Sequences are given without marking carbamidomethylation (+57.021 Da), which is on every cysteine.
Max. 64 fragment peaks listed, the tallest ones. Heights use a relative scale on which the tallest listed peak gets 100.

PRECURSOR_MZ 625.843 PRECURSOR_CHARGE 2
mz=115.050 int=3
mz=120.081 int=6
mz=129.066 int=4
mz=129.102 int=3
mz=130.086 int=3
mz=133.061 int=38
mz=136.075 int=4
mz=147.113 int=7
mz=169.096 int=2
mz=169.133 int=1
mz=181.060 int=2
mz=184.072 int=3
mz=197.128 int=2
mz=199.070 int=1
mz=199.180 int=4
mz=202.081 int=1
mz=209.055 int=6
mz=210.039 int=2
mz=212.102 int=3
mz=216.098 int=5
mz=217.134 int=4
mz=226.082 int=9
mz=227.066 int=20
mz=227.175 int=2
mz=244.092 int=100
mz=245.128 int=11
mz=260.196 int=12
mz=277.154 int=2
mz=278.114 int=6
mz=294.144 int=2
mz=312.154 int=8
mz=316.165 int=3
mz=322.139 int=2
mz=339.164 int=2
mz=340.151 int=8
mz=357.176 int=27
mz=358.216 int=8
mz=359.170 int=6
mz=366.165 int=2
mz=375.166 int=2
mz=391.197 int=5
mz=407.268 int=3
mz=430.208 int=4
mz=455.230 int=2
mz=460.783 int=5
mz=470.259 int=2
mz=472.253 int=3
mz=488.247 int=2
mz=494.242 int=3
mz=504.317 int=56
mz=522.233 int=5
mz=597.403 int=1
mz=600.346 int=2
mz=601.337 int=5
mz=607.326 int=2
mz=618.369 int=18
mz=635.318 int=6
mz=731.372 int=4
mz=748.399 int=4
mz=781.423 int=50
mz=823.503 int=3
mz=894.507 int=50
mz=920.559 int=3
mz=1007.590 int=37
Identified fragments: 147.113 -> y1 | 260.196 -> y2 | 407.268 -> y3 | 504.317 -> y4 | 781.423 -> y6 | 894.507 -> y7 | 1007.590 -> y8 | 244.092 -> b2 | 357.176 -> b3 | 470.259 -> b4 | 129.102 -> y1-H2O | 130.086 -> y1-NH3 | 601.337 -> y5-NH3 | 226.082 -> b2-H2O | 227.066 -> b2-NH3 | 339.164 -> b3-H2O | 340.151 -> b3-NH3 | 216.098 -> a2 | 199.180 -> internal LL-CO | 212.102 -> internal NP | 217.134 -> internal PF-CO | 227.175 -> internal LL | 245.128 -> internal PF | 277.154 -> internal LY | 278.114 -> internal YN | 359.170 -> internal NPF | 375.166 -> internal YNP | 391.197 -> internal LYN | 472.253 -> internal NPFL | 488.247 -> internal LYNP | 522.233 -> internal YNPF | 120.081 -> imm. F | 136.075 -> imm. Y
Likeliest peptide: DQLLYNPFLK (prob. 0.99)
Modifications: none; Formula: C60H91N13O16; Theoretical neutral mass: 1249.6707 Da; Order not fixed by the main ion series: D1-Q2, Y5-N6

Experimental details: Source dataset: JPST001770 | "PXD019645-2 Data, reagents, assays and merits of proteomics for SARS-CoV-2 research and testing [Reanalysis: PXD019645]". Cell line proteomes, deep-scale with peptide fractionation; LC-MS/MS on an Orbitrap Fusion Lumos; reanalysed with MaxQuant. Digestion: trypsin. Run on Orbitrap Fusion Lumos.